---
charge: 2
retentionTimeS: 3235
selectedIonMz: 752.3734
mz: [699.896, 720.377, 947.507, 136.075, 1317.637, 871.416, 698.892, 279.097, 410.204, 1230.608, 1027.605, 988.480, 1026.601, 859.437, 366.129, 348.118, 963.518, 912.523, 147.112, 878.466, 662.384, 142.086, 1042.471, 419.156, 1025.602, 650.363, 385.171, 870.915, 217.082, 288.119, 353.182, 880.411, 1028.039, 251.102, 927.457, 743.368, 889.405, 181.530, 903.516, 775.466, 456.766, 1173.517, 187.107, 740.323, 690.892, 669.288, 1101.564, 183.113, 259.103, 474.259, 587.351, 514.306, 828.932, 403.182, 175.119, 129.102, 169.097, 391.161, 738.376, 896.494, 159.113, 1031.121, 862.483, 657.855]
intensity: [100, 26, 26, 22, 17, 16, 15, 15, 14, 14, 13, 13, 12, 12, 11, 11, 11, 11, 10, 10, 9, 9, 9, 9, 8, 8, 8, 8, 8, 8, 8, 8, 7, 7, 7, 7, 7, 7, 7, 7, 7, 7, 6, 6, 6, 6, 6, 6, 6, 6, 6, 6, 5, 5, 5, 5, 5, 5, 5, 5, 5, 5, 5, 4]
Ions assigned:
129.102	y1-H2O
136.075	imm(Y)
147.112	y1
159.113	a1
385.171	b3-H2O
403.182	b3
743.368	precursor-H2O^2+
859.437	y7
988.480	y8
1042.471	b8
1101.564	y9
1173.517	b9
1230.608	y10
1317.637	y11
Matches: {"K[Carboxymethyl]SEIEYYAMLAK": "moderate"}
Neutral mass: 1502.732 Da

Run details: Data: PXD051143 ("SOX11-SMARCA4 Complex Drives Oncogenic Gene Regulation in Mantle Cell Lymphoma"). Source species: Homo sapiens. Experimental condition: strain: JVM2; material: nuclear protein extract; genotype: BioID2-SOX11 fusion; treatment: doxycycline 0.1 ug/mL and biotin 50 uM; time: 24 h; extract: streptavidin pull-down of biotinylated proteins. Protease used: trypsin. How were the spectra acquired? On Orbitrap Fusion Lumos, using HCD.